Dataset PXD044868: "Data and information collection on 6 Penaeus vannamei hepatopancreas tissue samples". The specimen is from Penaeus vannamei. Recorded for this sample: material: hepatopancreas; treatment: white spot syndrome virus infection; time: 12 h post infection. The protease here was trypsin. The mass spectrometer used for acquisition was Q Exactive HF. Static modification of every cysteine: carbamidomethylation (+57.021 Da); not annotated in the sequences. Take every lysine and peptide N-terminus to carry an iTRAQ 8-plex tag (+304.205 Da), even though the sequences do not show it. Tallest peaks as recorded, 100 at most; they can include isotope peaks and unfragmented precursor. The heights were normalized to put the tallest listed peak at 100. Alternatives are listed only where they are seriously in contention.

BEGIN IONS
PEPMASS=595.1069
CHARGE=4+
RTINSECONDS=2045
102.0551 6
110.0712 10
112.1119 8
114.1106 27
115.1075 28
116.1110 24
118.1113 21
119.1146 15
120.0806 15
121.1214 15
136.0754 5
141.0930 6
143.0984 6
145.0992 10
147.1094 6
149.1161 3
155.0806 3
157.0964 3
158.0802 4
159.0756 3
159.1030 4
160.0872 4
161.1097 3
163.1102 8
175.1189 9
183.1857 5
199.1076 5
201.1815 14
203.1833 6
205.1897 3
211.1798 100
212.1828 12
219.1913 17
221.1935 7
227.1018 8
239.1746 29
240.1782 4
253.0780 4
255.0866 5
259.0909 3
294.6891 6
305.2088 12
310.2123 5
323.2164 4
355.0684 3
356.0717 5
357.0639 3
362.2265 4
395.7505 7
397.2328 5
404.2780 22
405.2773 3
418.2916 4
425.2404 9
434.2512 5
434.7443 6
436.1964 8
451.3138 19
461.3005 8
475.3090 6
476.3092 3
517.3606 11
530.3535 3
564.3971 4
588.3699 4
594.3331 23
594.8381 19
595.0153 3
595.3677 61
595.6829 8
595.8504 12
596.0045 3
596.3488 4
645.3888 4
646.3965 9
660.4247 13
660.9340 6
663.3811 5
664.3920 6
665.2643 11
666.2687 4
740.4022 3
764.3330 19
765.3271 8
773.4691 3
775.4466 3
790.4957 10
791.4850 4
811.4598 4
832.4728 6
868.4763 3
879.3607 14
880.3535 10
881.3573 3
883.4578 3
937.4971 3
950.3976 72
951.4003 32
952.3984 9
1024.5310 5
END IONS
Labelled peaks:
  451.3138 y1
  564.3971 y2
  790.4957 y4
  395.7505 y4^2
  660.4247 y6^2
  773.4691 y8^2
  404.2780 b1
  517.3606 b2
  646.3965 b3
  775.4466 b4
  832.4728 b5
  102.0551 imm(E)
  305.2088 intact tag
  114.1106 reporter ion
  115.1075 reporter ion
  116.1110 reporter ion
  118.1113 reporter ion
  119.1146 reporter ion
  121.1214 reporter ion
  405.2773 b1 M+1
Candidate peptides:
* VIEEGPEPKPELK (fairly high)
Elemental formula: C87[13C]21H181N24[15N]3O31 | Calculated mass: 2376.4032 Da | Precursor mass error: -2.0 ppm | Matched intensity: 25% | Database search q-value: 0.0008 | Source protein: RNA helicase aquarius (C7M84_007940, A0A423TAY4) | Protein positions: 592-604 | Taxon: Penaeus vannamei | Order not fixed by the main ion series: P6-E7, P8-K9, P10-E11